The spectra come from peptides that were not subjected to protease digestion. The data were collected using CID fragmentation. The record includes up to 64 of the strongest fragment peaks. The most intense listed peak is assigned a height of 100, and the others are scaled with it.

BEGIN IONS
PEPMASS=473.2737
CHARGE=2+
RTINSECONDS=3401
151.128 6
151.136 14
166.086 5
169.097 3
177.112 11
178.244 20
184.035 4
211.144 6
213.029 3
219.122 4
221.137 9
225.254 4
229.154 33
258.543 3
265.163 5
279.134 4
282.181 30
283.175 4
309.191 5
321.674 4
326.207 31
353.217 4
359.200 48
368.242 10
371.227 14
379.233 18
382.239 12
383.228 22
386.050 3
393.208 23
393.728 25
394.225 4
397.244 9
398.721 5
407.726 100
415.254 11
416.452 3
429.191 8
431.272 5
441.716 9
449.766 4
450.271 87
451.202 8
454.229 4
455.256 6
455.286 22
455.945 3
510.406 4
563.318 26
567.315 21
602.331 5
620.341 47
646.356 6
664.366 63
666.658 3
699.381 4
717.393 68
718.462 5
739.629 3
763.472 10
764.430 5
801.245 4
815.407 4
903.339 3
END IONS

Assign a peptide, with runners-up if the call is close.
LPAPPSGPPI
ID confidence: good, 95%
Alternative assignments: n/a

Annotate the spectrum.
b2: 211.144
y2: 229.154
b3: 282.181
y3: 326.207
b4: 379.233
y4: 383.228
b6: 563.318
y6: 567.315
b7-H2O: 602.331
b7: 620.341
y7-H2O: 646.356
y7: 664.366
b8-H2O: 699.381
b8: 717.393